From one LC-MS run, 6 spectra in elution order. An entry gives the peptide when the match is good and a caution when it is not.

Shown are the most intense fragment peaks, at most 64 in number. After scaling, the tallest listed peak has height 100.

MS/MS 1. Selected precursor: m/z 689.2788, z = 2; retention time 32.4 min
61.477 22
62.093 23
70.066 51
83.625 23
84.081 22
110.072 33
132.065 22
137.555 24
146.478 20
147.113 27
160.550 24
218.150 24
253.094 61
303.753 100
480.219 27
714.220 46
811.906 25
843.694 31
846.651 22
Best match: DHM[Oxidation]TYYAM[Oxidation]DAK
Confidence: 90%
Protein: ABC transporter ATP-binding protein (FTRO_0070210, A0A3F3HC81)
Residues the ladder does not order: D1-H2, M3-A7, M8-D9
Ions assigned:
84.081,immonium K-NH3
110.072,immonium H
147.113,y(1)
218.150,y(2)
253.094,b(2)
480.219,y(4)

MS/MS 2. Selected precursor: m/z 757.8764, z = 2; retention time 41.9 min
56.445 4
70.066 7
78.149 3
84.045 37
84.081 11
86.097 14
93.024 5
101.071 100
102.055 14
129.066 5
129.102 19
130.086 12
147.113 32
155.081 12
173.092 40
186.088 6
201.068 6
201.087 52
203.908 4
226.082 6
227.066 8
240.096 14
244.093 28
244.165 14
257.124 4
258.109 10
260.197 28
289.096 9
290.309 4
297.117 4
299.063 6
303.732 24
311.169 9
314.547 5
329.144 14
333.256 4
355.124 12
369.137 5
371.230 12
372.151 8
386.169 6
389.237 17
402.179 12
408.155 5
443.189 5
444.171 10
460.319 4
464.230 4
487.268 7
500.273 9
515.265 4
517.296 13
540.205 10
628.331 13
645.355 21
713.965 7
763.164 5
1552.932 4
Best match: AEQDQNAIQQELK
Confidence: 99%
Residues the ladder does not order: A1-E2, Q5-I8
Ions assigned:
84.045,immonium E-H2O
84.081,immonium K-NH3
86.097,immonium L/I
101.071,immonium Q
102.055,immonium E
129.102,y(1)-H2O
130.086,y(1)-NH3
147.113,y(1)
173.092,a(2)
201.087,b(2)
260.197,y(2)
329.144,b(3)
371.230,y(3)-H2O
372.151,internal-QDQ
386.169,internal-QQE
389.237,y(3)
444.171,b(4)
500.273,y(4)-NH3
517.296,y(4)
628.331,y(5)-NH3
645.355,y(5)

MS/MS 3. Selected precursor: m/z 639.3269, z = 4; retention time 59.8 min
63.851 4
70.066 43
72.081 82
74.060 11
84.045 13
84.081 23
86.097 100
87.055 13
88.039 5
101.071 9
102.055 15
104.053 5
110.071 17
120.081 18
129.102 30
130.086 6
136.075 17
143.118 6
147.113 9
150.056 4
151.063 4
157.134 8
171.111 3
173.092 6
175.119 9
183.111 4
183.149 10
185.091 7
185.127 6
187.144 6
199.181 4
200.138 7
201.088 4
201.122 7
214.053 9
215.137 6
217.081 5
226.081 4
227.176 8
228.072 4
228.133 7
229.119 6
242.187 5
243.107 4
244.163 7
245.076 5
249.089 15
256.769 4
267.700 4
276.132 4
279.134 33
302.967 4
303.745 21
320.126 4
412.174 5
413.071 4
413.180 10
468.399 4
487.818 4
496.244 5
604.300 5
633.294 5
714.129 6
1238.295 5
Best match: KLAQENGVDENQAALAGLVHDYAK
Confidence: 55%
Ions assigned:
72.081,immonium V
74.060,y(1)²⁺
84.045,immonium E-H2O
84.081,immonium K-NH3
86.097,immonium L/I
87.055,immonium N
88.039,immonium D
101.071,immonium Q
102.055,immonium E
110.071,immonium H
129.102,y(1)-H2O
130.086,y(1)-NH3
136.075,immonium Y
147.113,y(1)
200.138,y(2)-H2O
201.122,y(2)-NH3
242.187,b(2)
496.244,y(4)
633.294,y(5)

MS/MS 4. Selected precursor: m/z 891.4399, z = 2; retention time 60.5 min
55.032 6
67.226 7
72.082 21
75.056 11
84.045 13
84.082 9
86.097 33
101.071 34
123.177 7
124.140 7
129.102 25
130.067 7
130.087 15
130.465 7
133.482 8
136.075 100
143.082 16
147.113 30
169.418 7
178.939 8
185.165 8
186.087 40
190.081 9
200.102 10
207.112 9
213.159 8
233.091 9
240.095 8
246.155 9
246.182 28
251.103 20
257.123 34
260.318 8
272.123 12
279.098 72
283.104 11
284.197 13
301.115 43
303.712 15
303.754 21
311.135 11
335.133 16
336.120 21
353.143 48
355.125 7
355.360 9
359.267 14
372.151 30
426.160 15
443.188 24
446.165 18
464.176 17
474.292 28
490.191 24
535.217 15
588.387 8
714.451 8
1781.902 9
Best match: YDGQAAGVDFGNIDIVK
Confidence: 99%
Protein: Acetolactate synthase (FTRO_0010520, A0A3F3HB40)
Residues the ladder does not order: Y1-D2, A6-I13
Ions assigned:
72.082,immonium V
84.045,immonium Q-NH3
84.082,immonium K-NH3
86.097,immonium L/I
101.071,immonium Q
129.102,y(1)-H2O
130.087,y(1)-NH3
136.075,immonium Y
143.082,internal-AA
147.113,y(1)
185.165,internal-IV-CO
186.087,internal-GQ
200.102,internal-QA
213.159,internal-IV
246.182,y(2)
251.103,a(2)
257.123,internal-GQA
272.123,internal-GVD
279.098,b(2)
301.115,internal-DGQ
336.120,b(3)
359.267,y(3)
372.151,internal-DGQA
446.165,b(4)-H2O
464.176,b(4)
474.292,y(4)
535.217,b(5)

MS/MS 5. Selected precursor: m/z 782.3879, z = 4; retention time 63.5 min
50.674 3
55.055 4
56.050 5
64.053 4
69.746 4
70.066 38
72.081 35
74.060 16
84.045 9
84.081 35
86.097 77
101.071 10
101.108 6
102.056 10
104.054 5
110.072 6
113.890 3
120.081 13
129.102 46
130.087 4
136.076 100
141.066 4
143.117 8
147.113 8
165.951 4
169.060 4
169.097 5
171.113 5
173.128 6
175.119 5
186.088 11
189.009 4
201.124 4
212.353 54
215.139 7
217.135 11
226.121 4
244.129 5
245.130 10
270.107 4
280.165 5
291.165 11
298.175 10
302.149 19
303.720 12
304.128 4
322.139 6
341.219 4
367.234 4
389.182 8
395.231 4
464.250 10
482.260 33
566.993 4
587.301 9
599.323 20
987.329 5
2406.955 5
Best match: KDETIKPGTLTVGLEGTYAPFSYHDDSGK
Confidence: 60%
Ions assigned:
70.066,immonium P
72.081,immonium V
74.060,y(1)²⁺
84.045,immonium E-H2O
84.081,immonium K-NH3
86.097,immonium L/I
101.108,a(1)
102.056,immonium E
110.072,immonium H
120.081,immonium F
129.102,y(1)-H2O
130.087,y(1)-NH3
136.076,immonium Y
143.117,internal-GL-CO
147.113,y(1)
169.097,internal-AP
171.113,internal-GL
173.128,internal-TV-CO
201.124,internal-TV
215.139,internal-TI
217.135,internal-PF-CO
226.121,b(2)-H2O
244.129,b(2)
245.130,internal-PF
291.165,y(3)
304.128,internal-GTY-H2O
322.139,internal-GTY
587.301,b(5)

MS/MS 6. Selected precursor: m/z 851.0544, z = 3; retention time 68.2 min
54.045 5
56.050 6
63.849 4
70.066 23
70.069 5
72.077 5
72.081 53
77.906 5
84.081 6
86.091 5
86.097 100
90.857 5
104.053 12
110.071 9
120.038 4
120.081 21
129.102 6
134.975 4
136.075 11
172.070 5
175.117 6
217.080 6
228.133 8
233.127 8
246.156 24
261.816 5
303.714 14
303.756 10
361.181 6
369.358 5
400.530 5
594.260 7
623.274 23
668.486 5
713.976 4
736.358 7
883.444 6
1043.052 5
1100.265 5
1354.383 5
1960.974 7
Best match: GHDQGVMSVLNGDTDAAFIFDDAR
Confidence: 90%
Protein: Periplasmic component (PhnD) (R53137_KAKDMLNK_00803, A0ABM9MUD6)
Residues the ladder does not order: G1-V6, M7-F18, F20-D21
Ions assigned:
72.081,immonium V
86.097,immonium L/I
104.053,immonium M
110.071,immonium H
120.081,immonium F
172.070,internal-NG
175.117,y(1)
217.080,internal-DT
228.133,internal-LN
246.156,y(2)
361.181,y(3)
594.260,b(6)
623.274,y(5)
736.358,y(6)

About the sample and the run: Origin (species): Fructobacillus tropaeoli. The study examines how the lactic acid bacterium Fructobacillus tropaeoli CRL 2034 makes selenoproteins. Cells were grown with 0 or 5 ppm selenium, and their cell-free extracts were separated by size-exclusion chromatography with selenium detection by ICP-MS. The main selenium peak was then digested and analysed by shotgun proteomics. Cell-free extract separated by SEC (Superdex 200) with ICP-MS detection of Se; main peak collected, reduced (DTT), alkylated (iodoacetamide), trypsin digested on filter; nanoLC C18 90 min gradient, Q Exactive HF MS/MS. Recorded for this sample: strain: CRL 2034; material: cell-free extract; medium: MRSf; time: 24 h growth; extract: size-exclusion chromatography selenium peak fraction, trypsin digest. The digest was prepared with trypsin. The instrument was Q Exactive HF, and the fragmentation method was HCD.